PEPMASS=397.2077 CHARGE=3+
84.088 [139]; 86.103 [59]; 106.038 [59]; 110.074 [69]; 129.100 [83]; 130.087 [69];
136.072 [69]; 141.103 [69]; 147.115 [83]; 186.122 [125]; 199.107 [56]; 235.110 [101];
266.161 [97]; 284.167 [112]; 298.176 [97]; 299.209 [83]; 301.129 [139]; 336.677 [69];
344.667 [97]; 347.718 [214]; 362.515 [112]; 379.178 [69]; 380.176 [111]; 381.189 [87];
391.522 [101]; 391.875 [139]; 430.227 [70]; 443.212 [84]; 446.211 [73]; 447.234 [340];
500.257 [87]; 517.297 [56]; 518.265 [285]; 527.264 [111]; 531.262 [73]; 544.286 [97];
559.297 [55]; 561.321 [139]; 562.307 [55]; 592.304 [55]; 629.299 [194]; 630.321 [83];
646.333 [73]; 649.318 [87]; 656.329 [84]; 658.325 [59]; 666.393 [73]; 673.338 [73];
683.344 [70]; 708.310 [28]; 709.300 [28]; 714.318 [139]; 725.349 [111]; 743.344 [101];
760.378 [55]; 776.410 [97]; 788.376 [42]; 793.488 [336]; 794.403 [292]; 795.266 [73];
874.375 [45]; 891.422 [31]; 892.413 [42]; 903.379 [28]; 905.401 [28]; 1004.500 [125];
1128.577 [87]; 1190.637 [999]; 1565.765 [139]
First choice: (+57.02)-KIMNQAYHK
Assignment confidence: favoured
Other candidates: K(+57.02)IMNQAYHK (outside chance)
Observed mass: 1188.601 Da
Peak annotations (best match): 110.07 [H immonium] | 130.09 [y1-NH3] | 141.10 [b2-H2O(2+)] | 147.12 [y1] | 186.12 [b1] | 266.16 [y2-H2O] | 284.17 [y2] | 299.21 [b2] | 336.68 [b5(2+)] | 446.21 [y7(2+)] | 447.23 [y3] | 518.27 [y4] | 527.26 [b4-NH3] | 544.29 [b4] | 629.30 [y5-NH3] | 646.33 [y5] | 743.34 [y6-NH3] | 760.38 [y6] | 874.38 [y7-NH3] | 891.42 [y7] | 1004.50 [y8]

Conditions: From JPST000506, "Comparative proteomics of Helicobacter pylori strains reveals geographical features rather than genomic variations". The sample: organism: Helicobacter pylori. The proteins were cleaved with trypsin.